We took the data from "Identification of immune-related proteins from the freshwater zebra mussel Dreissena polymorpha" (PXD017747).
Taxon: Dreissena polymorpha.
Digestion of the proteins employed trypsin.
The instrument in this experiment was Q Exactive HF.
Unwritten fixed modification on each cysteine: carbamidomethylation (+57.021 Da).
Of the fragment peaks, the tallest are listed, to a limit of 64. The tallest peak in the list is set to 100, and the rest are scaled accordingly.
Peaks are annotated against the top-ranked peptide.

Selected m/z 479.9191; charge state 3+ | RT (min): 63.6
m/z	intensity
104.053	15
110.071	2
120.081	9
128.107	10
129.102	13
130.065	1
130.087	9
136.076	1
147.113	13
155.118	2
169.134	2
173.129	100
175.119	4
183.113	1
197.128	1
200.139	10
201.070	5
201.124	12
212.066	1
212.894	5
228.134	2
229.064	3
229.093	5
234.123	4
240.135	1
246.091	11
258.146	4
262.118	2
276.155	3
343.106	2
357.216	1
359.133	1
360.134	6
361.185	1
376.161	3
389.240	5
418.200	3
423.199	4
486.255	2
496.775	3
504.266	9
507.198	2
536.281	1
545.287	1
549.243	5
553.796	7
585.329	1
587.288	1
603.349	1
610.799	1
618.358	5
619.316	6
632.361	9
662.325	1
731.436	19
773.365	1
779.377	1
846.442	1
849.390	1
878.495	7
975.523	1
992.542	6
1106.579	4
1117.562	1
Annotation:
m/z 147.113: y1 +K
m/z 276.155: y2 +E
m/z 389.240: y3 +L
m/z 504.266: y4 +D
m/z 632.361: y5 +K
m/z 731.436: y6 +V
m/z 878.495: y7 +F
m/z 992.542: y8 +N
m/z 496.775: y8^2
m/z 1106.579: y9 +N
m/z 553.796: y9^2
m/z 619.316: y10^2 +M
m/z 201.124: b2 +SI
m/z 129.102: y1-H2O
m/z 130.087: y1-NH3
m/z 258.146: y2-H2O
m/z 486.255: y4-H2O
m/z 357.216: y6-H2O^2
m/z 975.523: y8-NH3
m/z 545.287: y9-NH3^2
m/z 610.799: y10-NH3^2
m/z 183.113: b2-H2O
m/z 173.129: a2
m/z 229.093: int(NN)
m/z 234.123: int(NF-CO)
m/z 246.091: int(MN)
m/z 262.118: int(NF)
m/z 360.134: int(MNN)
m/z 361.185: int(NFV)
m/z 376.161: int(NNF)
m/z 104.053: immonium M
m/z 120.081: immonium F
Best match: SIMNNFVKDLEK (prob. 99%)
Elemental formula: C63H104N16O20S
Theoretical neutral mass: 1436.7334 Da
Precursor error: +1.5 ppm
Order taken from the database: S1-I2
Further peaks fit a co-eluting peptide: HDGIIDQLMQDR (3+), giving y1 175.119, b4 423.199, b5 536.281, y4 549.243, y5 662.325